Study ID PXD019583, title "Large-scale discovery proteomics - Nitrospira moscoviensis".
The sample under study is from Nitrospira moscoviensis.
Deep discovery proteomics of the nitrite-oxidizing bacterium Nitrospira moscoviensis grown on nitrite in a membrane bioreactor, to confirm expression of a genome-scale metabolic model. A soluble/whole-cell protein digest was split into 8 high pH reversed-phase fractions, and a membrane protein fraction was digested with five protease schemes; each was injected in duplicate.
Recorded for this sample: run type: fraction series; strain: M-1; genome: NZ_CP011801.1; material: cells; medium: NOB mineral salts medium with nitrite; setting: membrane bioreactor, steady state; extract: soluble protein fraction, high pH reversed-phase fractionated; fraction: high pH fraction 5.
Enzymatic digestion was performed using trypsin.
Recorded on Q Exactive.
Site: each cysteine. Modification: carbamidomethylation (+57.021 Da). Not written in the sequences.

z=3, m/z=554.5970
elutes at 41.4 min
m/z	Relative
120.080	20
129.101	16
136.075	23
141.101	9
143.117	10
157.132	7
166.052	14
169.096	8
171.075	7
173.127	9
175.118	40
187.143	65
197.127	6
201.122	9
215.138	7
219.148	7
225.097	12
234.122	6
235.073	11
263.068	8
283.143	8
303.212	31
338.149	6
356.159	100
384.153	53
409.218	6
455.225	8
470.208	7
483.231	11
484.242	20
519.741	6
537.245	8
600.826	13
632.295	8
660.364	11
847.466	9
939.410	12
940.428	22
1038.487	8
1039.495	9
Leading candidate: EAIYFVTCTNCKR
Probability correct: 90%
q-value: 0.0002
Protein match: Uncharacterized protein (NITMOv2_0686, A0A0K2G937)
Organism: Nitrospira moscoviensis
Precursor neutral mass: 1660.769 Da
Order not fixed by the main ion series: E1-F5, T7-C11
Fragment assignments: 175.12 y1; 303.21 y2; 136.08 imm Y; 120.08 imm F; 939.41 y7; 1039.50 y8 isotope; 1038.49 y8; 470.21 y7++; 519.74 y8++